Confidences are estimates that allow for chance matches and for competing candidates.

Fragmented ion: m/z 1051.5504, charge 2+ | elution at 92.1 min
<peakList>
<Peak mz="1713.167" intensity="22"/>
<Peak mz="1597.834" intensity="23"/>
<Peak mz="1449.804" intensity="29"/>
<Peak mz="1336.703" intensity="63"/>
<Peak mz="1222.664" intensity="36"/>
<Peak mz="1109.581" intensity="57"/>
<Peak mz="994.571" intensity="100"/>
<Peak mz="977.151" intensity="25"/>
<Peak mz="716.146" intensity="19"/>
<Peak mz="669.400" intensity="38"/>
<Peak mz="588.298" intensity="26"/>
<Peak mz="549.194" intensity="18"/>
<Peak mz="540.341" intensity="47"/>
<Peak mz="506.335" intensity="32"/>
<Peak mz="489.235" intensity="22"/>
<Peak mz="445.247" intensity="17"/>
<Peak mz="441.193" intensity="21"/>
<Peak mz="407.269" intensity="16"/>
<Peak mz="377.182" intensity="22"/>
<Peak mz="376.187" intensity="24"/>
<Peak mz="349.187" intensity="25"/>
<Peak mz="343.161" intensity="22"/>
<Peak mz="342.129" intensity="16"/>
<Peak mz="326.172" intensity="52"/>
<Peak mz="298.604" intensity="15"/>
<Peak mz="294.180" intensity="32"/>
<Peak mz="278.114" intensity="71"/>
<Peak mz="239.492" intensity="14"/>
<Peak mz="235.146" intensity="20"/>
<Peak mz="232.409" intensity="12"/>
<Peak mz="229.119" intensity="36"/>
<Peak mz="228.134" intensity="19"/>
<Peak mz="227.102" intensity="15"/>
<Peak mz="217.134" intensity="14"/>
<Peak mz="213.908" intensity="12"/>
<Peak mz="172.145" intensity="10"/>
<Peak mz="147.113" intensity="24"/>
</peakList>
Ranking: {"GGYVEFLNLDPEVYVLFK": 0.99}
Mods: none
Mass error: +4.3 ppm
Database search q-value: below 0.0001
Precursor neutral mass: 2101.086 Da
Order not fixed by the main ion series: G1-Y3, E5-F6, P11-V13
Marked peaks:
y1: 147.113
y2: 294.180
y3: 407.269
y4: 506.335
y5: 669.400
y8: 994.571
y9: 1109.581
y10: 1222.664
y11: 1336.703
y12: 1449.804
b3: 278.114
b4: 377.182
a4: 349.187
PE internal: 227.102
LN internal: 228.134
VE internal: 229.119
LDP internal: 326.172
DPE internal: 342.129
NLD internal: 343.161
VEF internal: 376.187
PEVY internal: 489.235

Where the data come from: Digestion was done with trypsin. Fragmentation technique: HCD.